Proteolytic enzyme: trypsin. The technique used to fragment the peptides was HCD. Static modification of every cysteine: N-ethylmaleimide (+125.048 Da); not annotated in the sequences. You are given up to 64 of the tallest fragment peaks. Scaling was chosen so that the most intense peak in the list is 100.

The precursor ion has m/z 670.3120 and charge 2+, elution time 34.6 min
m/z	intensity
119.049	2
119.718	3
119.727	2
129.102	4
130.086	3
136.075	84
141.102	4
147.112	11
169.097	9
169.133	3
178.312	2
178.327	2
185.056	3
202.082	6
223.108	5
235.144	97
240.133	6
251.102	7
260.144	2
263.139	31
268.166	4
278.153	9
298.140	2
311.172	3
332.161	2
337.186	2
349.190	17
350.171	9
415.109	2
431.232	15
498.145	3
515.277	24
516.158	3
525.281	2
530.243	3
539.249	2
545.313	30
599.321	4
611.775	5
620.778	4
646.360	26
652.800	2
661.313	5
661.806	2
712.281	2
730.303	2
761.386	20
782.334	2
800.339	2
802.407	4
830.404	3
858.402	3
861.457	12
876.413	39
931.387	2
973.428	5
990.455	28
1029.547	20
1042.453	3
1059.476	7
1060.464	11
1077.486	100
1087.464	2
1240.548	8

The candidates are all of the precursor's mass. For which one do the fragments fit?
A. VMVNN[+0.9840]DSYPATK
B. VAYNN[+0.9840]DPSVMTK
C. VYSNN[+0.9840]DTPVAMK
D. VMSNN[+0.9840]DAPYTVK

The answer is C. Ion matches (b and y): 3 for A, 3 for B, 14 for C and 3 for D.

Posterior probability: 0.98
Annotated peaks:
y1-H2O+	129.102
y1-NH3+	130.086
immonium Y	136.075
y1+	147.112
int(SN)	202.082
int(YS-CO)	223.108
a2+	235.144
int(YS)	251.102
y2-H2O+	260.144
b2+	263.139
int(PVA)	268.166
y2+	278.153
b3-H2O+	332.161
y3+	349.190
b3+	350.171
y4-NH3+	431.232
y10-H2O++	530.243
y10++	539.249
y5+	545.313
y11-H2O++	611.775
y11++	620.778
y6+	646.360
p-H2O++	661.313
p-NH3++	661.806
y7+	761.386
y8-H2O+	858.402
y8+	876.413
b9-H2O+	973.428
y9+	990.455
y10-H2O+	1059.476
y10-NH3+	1060.464
y10+	1077.486
y11+	1240.548